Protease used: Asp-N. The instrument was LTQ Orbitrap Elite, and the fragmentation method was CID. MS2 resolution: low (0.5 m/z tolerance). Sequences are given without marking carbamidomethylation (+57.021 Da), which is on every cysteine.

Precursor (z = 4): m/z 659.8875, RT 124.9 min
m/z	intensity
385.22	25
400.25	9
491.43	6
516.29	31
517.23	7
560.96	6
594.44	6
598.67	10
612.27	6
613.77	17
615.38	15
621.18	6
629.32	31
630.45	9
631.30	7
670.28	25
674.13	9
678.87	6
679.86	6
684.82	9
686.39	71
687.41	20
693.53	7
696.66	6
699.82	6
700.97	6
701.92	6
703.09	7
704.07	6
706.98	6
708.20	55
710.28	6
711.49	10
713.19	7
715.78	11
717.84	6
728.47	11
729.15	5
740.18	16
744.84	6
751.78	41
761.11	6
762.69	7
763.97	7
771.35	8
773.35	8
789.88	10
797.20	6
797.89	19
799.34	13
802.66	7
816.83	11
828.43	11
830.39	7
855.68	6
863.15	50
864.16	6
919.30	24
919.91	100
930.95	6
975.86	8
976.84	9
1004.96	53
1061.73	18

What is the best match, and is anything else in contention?
DAKLAIQQLELKPEFLIGIMPRI (confidence 99%)

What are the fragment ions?
y3 at 385.22, a4 or y7²⁺ at 400.25, y4 at 516.29, y4 isotope at 517.23, y5 at 629.32, y5 isotope at 630.45, y6 at 686.39, y6 isotope at 687.41, b20³⁺ at 751.78, y13²⁺ at 763.97, b14²⁺ at 789.88, y7 at 799.34, y14²⁺ at 828.43, b15²⁺ at 863.15, b16²⁺ at 919.91, b17²⁺ at 975.86, b18²⁺ at 1004.96

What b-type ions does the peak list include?
b14, b15, b16, b17, b18 and b20.

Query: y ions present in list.
y3, y4, y5, y6, y7, y13 and y14.